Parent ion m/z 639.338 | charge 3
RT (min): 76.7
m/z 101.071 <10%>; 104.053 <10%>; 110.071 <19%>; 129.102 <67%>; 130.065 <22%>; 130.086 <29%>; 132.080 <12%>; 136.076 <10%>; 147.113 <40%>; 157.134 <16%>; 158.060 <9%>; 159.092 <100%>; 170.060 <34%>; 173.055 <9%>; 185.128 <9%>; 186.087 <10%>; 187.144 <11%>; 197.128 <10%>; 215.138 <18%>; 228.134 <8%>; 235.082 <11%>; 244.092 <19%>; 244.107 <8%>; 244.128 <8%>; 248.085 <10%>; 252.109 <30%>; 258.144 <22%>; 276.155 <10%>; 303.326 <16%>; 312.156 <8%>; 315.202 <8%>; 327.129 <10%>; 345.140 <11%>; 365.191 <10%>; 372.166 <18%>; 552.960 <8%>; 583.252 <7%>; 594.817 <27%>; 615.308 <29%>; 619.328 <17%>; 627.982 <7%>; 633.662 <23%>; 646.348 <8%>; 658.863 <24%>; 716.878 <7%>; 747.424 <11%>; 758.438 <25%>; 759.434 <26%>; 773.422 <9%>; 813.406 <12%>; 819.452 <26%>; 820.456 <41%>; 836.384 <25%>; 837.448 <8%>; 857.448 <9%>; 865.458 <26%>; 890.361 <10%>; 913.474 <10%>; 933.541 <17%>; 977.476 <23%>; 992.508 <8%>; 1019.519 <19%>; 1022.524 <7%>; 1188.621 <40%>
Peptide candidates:
1) WGQLDKPVNMKETIEK (confidence 99%)
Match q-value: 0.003 | Precursor neutral mass: 1914.992 Da | Residues the ladder does not order: L4-D5, P7-V8, N9-M10, E12-I14
Annotated peaks: immonium W 159.092 | y1-H2O 129.102 | y10 1188.621 | y1 147.113 | y1-NH3 130.086 | y10++ 594.817 | y15++ 865.458 | y11++ 658.863 | parent-NH3+++ 633.662 | y2-H2O 258.144 | b3 372.166 | y5 619.328 | y6 747.424 | immonium Q 101.071 | y2 276.155 | immonium M 104.053 | y8 992.508 | b2 244.107 | b5-NH3 583.252

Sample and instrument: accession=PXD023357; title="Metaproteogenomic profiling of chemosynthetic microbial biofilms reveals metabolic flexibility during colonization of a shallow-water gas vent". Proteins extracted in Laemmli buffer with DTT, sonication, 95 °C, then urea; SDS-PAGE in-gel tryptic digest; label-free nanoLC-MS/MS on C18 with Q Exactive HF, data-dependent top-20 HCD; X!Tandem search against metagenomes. Enzyme: trypsin.